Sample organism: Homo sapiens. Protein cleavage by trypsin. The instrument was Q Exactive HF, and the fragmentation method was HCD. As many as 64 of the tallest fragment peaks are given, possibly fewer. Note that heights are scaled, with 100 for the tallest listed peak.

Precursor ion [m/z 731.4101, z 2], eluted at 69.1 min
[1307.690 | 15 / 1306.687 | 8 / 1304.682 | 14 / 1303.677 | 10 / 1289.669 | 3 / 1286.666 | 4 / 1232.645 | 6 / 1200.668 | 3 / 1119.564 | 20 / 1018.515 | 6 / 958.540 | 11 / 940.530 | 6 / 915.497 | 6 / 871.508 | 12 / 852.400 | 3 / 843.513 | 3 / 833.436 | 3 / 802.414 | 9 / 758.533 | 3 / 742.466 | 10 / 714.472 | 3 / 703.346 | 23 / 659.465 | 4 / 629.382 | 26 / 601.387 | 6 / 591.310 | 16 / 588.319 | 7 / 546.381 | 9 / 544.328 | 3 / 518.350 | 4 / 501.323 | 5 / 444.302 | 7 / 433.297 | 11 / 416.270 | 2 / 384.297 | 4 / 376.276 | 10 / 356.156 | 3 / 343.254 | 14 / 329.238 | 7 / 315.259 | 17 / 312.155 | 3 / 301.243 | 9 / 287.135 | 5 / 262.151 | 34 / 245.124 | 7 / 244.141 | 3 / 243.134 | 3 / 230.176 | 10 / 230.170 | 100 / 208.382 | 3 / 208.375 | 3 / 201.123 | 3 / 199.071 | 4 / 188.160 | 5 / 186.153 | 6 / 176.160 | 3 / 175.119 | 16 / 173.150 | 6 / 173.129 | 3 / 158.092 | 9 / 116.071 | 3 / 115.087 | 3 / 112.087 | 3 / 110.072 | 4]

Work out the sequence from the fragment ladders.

For precursor m/z 731.4101 and charge 2+: neutral mass 1460.806 Da.

y ions: C-terminus first, starting mass water plus a proton (19.018):
y1 175.119: +156.101 = R
y2 262.151: +87.032 = S
y ion 591.310: +329.159 = unidentified residues
y ion 833.436: +242.126 = possibly E + L/I (order not shown)
y ion 1018.515: +185.079 = possibly A + N, or G + Q (order not shown)
y ion 1119.564: +101.049 = T
The last y ion falls 342.25 short of MH+, which corresponds to L/I with the terminal +229.16

The b-ion series, read from the N-terminus, with a start of 1.007 (one proton):
b1 343.254: +342.247 = L/I with the terminal +229.16
b2 444.302: +101.048 = T
b3 501.323: +57.021 = G
b4 629.382: +128.059 = Q
b5 742.466: +113.084 = L/I
b6 871.508: +129.042 = E
b7 958.540: +87.032 = S
b9 1200.668: +242.128 = possibly E + L/I (order not shown)
MH+ less water exceeds the last b ion by 243.13, corresponding to possibly R + S (order not shown)

Together the steps give (tmt)-LTGQLES[242.128 Da]SR, with each open stretch written as its mass. Mass does not tell L from I, so L stands for either.

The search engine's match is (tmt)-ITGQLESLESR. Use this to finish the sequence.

LE accounts for the 242.128 gap (calc. 242.127).
Peptide mass: 1460.804 Da (calculated).

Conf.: 99%
Explained peaks: 112.09 = imm R-NH3 | 158.09 = y1-NH3 | 175.12 = y1 | 230.17 = whole tag | 244.14 = y2-H2O | 245.12 = y2-NH3 | 262.15 = y2 | 287.14 = internal-TGQ | 315.26 = a1 | 343.25 = b1 | 444.30 = b2 | 501.32 = b3 | 591.31 = y5 | 601.39 = a4 | 629.38 = b4 | 714.47 = a5 | 742.47 = b5 | 833.44 = y7 | 843.51 = a6 | 871.51 = b6 | 940.53 = b7-H2O | 958.54 = b7 | 1018.52 = y9 | 1119.56 = y10 | 1200.67 = b9